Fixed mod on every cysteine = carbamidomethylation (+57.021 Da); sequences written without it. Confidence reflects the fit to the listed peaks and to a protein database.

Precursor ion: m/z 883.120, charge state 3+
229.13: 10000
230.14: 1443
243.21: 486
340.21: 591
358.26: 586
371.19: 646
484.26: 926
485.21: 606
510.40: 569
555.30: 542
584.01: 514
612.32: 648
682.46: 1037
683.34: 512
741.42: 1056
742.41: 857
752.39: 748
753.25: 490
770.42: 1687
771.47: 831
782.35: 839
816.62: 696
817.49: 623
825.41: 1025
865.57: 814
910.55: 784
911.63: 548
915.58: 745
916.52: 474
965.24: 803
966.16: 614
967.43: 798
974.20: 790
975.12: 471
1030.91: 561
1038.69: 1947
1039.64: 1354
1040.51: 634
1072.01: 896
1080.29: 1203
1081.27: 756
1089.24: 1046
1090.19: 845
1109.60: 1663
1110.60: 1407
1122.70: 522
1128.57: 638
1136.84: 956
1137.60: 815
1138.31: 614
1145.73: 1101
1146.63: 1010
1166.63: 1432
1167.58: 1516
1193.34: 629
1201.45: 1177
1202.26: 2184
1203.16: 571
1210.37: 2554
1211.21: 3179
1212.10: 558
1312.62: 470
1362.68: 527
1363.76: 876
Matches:
1. NQQLKEPEAAGPVGTEPTVETLEPL [firm]
Formula: C115H187N29O42; Intensity explained: 50%; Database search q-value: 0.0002; Protein: DNA-directed RNA polymerase I subunit RPA34 (POLR1G, O15446); Location: 218-242; Order not shown by the fragments: N1-Q2, P7-E8, P12-V13, G14-E16, P17-V19, E20-T21, P24-L25
Fragment ions: 229.13 y2, 358.26 y3, 243.21 b2, 371.19 b3, 484.26 b4, 612.32 b5, 741.42 b6, 967.43 b8, 1109.60 b10, 1166.63 b11, 584.01 b11(2+), 1362.68 b13, 825.41 b16(2+), 974.20 b19(2+), 1089.24 b21(2+), 1145.73 b22(2+), 1210.37 b23(2+), 340.21 y3-18, 816.62 b16-18(2+), 915.58 b18-18(2+), 965.24 b19-18(2+), 1080.29 b21-18(2+), 1136.84 b22-18(2+), 1038.69 b20(2+) or b9, 1110.60 b10+i

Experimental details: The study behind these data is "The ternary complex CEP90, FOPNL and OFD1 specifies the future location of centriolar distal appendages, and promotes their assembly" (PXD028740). The specimen is from Homo sapiens. Sample conditions: strain: HEK293 Flp-In T-REx; material: centrosome-nucleus complexes; extract: streptavidin pull-down (BioID). The protease here was trypsin. MS instrument: Orbitrap Fusion | fragmentation: CID. Low-resolution MS/MS; allow 0.5 m/z on fragment masses.